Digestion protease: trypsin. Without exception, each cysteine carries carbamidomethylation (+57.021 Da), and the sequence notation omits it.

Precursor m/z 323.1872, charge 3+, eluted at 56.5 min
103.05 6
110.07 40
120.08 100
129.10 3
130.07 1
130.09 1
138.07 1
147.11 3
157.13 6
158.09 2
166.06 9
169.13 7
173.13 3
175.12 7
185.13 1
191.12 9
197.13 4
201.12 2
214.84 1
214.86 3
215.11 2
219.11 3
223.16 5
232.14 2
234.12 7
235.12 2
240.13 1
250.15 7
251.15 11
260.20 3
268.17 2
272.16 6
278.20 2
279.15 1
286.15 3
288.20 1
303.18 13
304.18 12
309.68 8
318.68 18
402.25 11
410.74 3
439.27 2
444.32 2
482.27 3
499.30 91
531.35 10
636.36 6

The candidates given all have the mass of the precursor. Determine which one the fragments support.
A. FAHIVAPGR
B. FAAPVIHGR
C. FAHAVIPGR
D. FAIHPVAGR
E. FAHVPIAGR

D = FAIHPVAGR.

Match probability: 0.99
Assignments:
175.12 → y1
232.14 → y2
303.18 → y3
402.25 → y4
499.30 → y5
250.15 → y5++
636.36 → y6
318.68 → y6++
410.74 → y8++
219.11 → b2
158.09 → y1-NH3
215.11 → y2-NH3
286.15 → y3-NH3
482.27 → y5-NH3
191.12 → a2
157.13 → int AI-CO
169.13 → int PV-CO
185.13 → int AI
197.13 → int PV
223.16 → int IH-CO
235.12 → int HP
251.15 → int IH
268.17 → int PVA
110.07 → imm(H)
120.08 → imm(F)